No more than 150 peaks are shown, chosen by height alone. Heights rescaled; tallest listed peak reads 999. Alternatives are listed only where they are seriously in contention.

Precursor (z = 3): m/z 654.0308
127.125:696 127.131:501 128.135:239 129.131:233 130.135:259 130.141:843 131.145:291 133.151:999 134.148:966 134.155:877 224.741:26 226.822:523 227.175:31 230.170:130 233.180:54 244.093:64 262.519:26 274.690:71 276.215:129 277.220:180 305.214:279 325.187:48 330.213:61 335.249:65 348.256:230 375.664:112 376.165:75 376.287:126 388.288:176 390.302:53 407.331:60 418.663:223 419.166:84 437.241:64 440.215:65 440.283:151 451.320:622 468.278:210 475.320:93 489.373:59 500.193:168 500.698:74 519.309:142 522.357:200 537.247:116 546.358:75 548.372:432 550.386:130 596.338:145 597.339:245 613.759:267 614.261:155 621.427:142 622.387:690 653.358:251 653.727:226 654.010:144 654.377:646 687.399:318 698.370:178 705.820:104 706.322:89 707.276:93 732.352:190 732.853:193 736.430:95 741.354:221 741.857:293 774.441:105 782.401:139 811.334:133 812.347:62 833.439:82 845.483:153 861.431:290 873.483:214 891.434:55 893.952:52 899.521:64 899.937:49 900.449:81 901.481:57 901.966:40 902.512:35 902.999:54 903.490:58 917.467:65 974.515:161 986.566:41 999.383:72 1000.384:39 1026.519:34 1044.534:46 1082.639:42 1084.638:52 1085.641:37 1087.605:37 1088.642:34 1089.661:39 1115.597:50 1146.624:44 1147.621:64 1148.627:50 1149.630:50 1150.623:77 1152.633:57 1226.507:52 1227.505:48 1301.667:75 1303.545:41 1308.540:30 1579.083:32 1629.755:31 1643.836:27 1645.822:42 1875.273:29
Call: (+304.21)-S(+27.99)VPAWLEADHAK(+304.21)
Certainty: 90%
Also possible: none
Theoretical neutral mass: 1959.0711 Da; Error: -0.3 ppm; Protein: Small ribosomal subunit protein uS4A (rpsD1, Q6MJ35); Location: 168-179; Stretches of unproven order: S1-V2, P3-A4
Explained peaks: 127.13 [reporter ion], 127.13 [reporter ion], 128.14 [reporter ion], 129.13 [reporter ion], 130.14 [reporter ion], 130.14 [reporter ion], 131.15 [reporter ion], 133.15 [reporter ion], 134.15 [reporter ion], 134.16 [reporter ion], 305.21 [cleaved tag], 330.21 [y3(2+)], 451.32 [y1], 519.31 [b2], 522.36 [y2], 687.40 [b4], 774.44 [y4], 845.48 [y5], 873.48 [b5], 974.52 [y6], 986.57 [b6], 1087.61 [y7], 1115.60 [b7], 1301.67 [b9]

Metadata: Cleavage enzyme: trypsin. For these measurements the instrument was Orbitrap Fusion Lumos.